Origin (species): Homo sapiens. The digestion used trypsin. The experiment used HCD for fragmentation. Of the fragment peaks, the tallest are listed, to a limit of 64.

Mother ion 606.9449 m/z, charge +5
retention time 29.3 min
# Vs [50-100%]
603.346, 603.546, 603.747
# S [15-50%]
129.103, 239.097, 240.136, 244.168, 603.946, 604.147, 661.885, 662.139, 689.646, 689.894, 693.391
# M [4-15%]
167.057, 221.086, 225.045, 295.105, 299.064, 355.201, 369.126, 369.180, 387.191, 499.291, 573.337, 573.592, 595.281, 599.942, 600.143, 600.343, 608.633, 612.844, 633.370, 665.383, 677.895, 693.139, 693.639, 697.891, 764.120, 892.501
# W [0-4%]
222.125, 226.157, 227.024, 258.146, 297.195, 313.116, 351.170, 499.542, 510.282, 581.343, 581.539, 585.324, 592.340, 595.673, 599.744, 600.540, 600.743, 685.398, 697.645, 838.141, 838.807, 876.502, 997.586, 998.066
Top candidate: EKEPEKPAKPLTAEKLQKKDQQLEPK
Est. probability: 90%
Chemical formula: C134H228N36O43 | Calculated mass: 3029.6761 Da | Intensity explained: 61% | Cleavages seen: 7 of 25 | Protein's organism: Homo sapiens | Precursor neutral mass: 3029.688 Da
Ions assigned:
y2: 244.168
y11++: 677.895
y15++: 892.501
y17++: 997.586
y17+++: 665.383
y20+++: 764.120
b2: 258.146
b3: 387.191
y1-H2O: 129.103
y2-H2O: 226.157
y3-H2O: 355.201
y10-NH3++: 612.844
b2-H2O: 240.136
b3-H2O: 369.180
b5-H2O: 595.281
b9-H2O++: 510.282
precursor-H2O^5: 603.346
precursor-NH3^5: 603.546
int. KPA: 297.195
int. EKLQ: 499.291
precursor-NH3^5 iso1: 603.747
precursor-NH3^5 iso2: 603.946
precursor-NH3^5 iso3: 604.147